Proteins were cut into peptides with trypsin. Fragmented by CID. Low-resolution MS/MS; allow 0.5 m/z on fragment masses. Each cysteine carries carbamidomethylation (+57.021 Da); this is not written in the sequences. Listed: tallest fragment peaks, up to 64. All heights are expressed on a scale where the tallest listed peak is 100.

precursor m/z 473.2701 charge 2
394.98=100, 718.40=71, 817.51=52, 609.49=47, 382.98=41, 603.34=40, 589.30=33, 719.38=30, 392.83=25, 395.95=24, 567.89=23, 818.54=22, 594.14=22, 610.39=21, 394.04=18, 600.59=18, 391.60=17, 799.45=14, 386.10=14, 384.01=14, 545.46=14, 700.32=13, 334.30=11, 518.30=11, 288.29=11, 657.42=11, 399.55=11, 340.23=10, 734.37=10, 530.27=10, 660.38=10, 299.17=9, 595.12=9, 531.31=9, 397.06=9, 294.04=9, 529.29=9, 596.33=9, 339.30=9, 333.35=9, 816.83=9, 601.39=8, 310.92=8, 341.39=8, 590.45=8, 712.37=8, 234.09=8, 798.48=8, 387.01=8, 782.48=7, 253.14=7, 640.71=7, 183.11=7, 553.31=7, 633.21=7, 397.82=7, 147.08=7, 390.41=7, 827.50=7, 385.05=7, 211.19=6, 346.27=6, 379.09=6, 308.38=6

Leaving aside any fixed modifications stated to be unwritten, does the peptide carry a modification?
Modifications to report: none.

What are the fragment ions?
147.08,y1 +K
234.09,y2 +S
333.35,y3 +V
518.30,y5 +GQ
589.30,y6 +A
718.40,y7 +E
817.51,y8 +V
712.37,b7
799.45,b8 +S
211.19,b2-NH3
339.30,b3-H2O
340.23,b3-NH3
782.48,b8-NH3
590.45,y6 isotope
719.38,y7 isotope
818.54,y8 isotope

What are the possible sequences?
KVEAGQVSK
Confidence: 0.99

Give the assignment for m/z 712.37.
m/z 712.37 is identified as b7, representing the first 7 residues (KVEAGQV), charge 1+.

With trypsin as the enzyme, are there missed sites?
Total missed: 1 (after K1).

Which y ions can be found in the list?
y1, y2, y3, y5, y6, y7 and y8.

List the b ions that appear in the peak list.
b7 and b8.